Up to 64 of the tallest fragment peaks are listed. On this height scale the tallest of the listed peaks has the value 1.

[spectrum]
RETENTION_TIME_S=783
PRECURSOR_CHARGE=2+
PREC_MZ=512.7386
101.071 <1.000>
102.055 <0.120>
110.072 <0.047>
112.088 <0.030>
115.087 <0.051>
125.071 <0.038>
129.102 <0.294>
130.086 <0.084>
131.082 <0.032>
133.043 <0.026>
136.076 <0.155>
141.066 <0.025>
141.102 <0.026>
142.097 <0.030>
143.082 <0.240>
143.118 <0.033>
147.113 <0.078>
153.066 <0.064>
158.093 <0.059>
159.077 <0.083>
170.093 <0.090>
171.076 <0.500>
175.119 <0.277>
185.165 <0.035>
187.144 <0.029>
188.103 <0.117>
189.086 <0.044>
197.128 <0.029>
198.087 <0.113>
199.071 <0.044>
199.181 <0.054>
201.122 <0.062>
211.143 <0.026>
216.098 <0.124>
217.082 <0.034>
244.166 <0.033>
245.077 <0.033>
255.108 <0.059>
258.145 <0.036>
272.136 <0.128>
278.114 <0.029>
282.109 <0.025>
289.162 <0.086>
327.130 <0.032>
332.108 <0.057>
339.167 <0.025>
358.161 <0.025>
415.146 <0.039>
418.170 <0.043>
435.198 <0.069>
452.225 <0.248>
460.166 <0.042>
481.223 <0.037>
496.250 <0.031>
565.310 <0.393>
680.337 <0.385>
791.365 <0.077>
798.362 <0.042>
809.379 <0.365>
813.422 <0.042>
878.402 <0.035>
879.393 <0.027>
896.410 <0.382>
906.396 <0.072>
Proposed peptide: [+57.0215]-ASEDIYNR, probability 0.85; else another sequence or form, probability 0.15
Modifications: carbamidomethylation on the N-terminus
Chemical formula: C42H65N13O17
Calculated monoisotopic mass: 1023.4621 Da
Error: +0.5 ppm
Bonds covered: 7 of 7
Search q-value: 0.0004
Precursor neutral mass: 1023.463 Da
Matched peaks: 101.071 [a_1], 102.055 [imm. E], 112.088 [imm. R-NH3], 136.076 [imm. Y], 158.093 [y_1-NH3], 175.119 [y_1], 188.103 [a_2], 189.086 [int. SE-CO], 198.087 [b_2-H2O], 199.071 [int. SE-H2O], 216.098 [b_2], 217.082 [int. SE], 245.077 [int. ED], 272.136 [y_2-NH3], 278.114 [int. YN], 289.162 [y_2], 327.130 [b_3-H2O], 332.108 [int. SED], 358.161 [int. EDI], 435.198 [y_3-NH3], 452.225 [y_3], 460.166 [b_4], 565.310 [y_4], 680.337 [y_5], 791.365 [y_6-H2O], 809.379 [y_6], 878.402 [y_7-H2O], 879.393 [y_7-NH3], 896.410 [y_7]

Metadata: Digestion of the proteins employed trypsin. Mass spectrometer: Q Exactive HF. Fragmentation method: HCD.